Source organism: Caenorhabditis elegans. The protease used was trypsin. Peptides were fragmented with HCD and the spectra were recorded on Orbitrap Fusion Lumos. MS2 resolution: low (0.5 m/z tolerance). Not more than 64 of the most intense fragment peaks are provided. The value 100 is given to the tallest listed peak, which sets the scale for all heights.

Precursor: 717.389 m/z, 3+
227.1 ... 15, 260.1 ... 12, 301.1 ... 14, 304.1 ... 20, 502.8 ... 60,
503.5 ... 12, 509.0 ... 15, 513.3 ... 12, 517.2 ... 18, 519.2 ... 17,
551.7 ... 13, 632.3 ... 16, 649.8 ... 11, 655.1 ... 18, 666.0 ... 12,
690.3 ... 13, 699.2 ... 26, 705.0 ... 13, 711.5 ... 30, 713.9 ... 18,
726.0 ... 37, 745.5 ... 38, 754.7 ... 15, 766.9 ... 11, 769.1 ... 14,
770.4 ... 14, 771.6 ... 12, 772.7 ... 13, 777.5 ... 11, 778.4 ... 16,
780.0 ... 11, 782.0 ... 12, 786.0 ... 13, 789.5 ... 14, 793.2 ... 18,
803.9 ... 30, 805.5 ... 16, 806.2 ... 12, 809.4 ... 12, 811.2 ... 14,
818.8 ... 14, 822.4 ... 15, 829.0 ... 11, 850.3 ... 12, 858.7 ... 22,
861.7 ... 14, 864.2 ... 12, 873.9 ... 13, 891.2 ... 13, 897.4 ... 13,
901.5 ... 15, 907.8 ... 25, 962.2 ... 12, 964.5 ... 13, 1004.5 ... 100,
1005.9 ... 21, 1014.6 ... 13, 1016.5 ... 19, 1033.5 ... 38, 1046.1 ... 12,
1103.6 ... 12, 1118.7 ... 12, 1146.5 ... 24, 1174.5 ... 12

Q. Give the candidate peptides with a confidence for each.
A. NIEREYK[+43.0058]GIPEYELLIK
Match probability: 0.90

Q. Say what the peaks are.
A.
- y2, 260.1
- y8²⁺, 502.8
- b4, 513.3
- b8²⁺, 517.2
- precursor-H2O³⁺, 711.5
- y6, 778.4
- b6, 805.5
- y14²⁺, 897.4
- y15²⁺, 962.2
- y8, 1004.5
- b8, 1033.5
- b9, 1146.5

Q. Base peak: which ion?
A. The peak at m/z 1004.5 is y8: the last 8 residues (PEYELLIK), charge 1+.

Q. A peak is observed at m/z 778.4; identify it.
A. m/z 778.4: y6, the last 6 residues (YELLIK), charge 1+.

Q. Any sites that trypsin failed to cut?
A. 1 left uncut: after R4.